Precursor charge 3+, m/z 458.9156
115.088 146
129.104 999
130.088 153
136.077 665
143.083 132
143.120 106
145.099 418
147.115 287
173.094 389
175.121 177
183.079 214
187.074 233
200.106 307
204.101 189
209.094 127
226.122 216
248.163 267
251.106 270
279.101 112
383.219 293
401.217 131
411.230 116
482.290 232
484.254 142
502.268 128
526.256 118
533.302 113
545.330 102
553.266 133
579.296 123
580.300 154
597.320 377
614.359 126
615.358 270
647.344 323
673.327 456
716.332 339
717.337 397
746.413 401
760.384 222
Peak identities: 136.08: imm(Y), 175.12: y1+, 226.12: b2-NH3+, 383.22: y3+, 401.22: b4+, 482.29: y4+, 484.25: b5-H2O+, 502.27: b5+, 597.32: y5+, 615.36: b6+, 760.38: y6+
Likeliest peptide: KNSATIYDVAHR (0.99)
PTMs: none; Calculated mass: 1373.7052 Da; Error: +14.4 ppm; Intensity explained: 28%; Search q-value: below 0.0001; Neutral mass: 1373.725 Da; Residues whose order the peaks leave open: K1-A4, A10-H11

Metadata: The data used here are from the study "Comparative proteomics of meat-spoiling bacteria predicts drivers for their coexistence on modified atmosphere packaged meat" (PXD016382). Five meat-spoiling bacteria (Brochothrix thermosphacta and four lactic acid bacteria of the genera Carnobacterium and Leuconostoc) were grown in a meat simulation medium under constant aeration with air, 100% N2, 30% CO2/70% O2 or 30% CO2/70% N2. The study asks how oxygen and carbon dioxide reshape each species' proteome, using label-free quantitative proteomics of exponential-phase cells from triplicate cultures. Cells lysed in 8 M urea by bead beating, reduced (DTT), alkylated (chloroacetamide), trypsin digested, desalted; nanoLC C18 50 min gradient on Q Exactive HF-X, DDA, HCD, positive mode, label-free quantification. Experimental condition: material: bacterial cells; medium: meat simulation medium; time: exponential growth phase. The protease used was trypsin. Instrument: Q Exactive HF-X; fragmentation: HCD.